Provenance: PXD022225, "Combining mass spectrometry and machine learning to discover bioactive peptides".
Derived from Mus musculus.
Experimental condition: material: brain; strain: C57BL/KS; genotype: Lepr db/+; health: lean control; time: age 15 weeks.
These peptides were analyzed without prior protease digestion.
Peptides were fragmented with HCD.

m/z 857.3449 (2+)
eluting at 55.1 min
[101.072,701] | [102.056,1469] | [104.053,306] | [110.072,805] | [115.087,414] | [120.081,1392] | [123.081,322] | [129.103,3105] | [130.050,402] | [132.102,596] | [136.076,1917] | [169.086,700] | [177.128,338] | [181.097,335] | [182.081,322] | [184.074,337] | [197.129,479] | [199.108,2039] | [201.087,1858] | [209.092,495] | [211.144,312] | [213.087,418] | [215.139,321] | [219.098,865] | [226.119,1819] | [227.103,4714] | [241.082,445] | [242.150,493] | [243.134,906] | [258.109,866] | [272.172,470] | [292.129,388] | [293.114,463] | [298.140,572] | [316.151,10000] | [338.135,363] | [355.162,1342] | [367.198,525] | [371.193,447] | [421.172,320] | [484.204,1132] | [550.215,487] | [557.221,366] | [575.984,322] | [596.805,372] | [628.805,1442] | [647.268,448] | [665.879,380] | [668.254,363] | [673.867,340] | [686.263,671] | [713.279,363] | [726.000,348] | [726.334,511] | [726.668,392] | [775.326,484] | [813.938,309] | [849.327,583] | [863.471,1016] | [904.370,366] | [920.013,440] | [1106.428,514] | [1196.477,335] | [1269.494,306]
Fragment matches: 219.098 is y2 +EA, 316.151 is y3 +P, 557.221 is b5, 686.263 is b6 +E, 849.327 is b7 +Y, 1106.428 is b9 +QE, 1269.494 is b10 +Y, 201.087 is y2-18, 298.140 is y3-18, 668.254 is b6-18, 355.162 is int. PQE, 421.172 is int. EYQ, 484.204 is int. PQEE, 550.215 is int. QEEY, 647.268 is int. PQEEY, 775.326 is int. PQEEYQ, 101.072 is imm(Q), 102.056 is imm(E), 136.076 is imm(Y)
Best candidate: DSPQEEYQEYEPEA
Certainty: 0.99
Modifications: none | Chemical formula: C73H100N16O32 | Precursor mass error: +3.7 ppm | Intensity explained: 43% | Bond coverage: 7 of 13 | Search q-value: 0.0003 | Protein match: Beta-synuclein (Sncb, Q91ZZ3) | Protein positions: 120-133 | Protein's organism: Mus musculus | Observed mass: 1712.675 Da | Residues the ladder does not order: D1-E5, Q8-E9, E13-A14